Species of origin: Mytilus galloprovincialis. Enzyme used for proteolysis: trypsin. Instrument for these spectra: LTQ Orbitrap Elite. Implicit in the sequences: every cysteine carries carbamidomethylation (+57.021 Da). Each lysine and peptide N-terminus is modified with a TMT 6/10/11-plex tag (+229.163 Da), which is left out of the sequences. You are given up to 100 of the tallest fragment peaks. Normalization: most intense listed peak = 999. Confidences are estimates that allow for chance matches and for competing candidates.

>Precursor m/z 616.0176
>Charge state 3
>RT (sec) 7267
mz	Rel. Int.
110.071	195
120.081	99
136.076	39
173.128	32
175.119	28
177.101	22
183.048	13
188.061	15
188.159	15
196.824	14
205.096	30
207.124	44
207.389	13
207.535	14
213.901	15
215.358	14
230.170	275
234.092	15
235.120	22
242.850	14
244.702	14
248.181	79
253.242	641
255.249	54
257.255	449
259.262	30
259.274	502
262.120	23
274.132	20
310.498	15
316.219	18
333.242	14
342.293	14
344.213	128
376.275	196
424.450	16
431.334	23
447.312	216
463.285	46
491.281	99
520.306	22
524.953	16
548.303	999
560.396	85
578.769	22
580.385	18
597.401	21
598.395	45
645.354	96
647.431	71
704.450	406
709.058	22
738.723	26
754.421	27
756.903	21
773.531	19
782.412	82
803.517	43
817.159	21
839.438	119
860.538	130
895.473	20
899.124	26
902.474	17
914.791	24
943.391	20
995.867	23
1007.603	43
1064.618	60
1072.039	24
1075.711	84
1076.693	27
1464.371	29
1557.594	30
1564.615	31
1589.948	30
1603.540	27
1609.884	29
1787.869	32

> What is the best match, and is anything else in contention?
{"NFGPHGFGVGSLAK": "secure, 99%"}

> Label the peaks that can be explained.
y1 (376.275), y2 (447.312), y3 (560.396), y4 (647.431), y5 (704.450), y6 (803.517), y7 (860.538), y8 (1007.603), b1 (344.213), b2 (491.281), b3 (548.303), b4 (645.354), b5 (782.412), b6 (839.438), a1 (316.219), a2 (463.285), a3 (520.306), a5 (754.421), internal FG-CO (177.101), internal FG (205.096), internal PH-CO (207.124), internal PH (235.120), internal GFG (262.120), immonium H (110.071), immonium F (120.081), cleaved tag (230.170)

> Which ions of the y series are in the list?
y1, y2, y3, y4, y5, y6, y7 and y8.

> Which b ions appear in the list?
b1, b2, b3, b4, b5 and b6.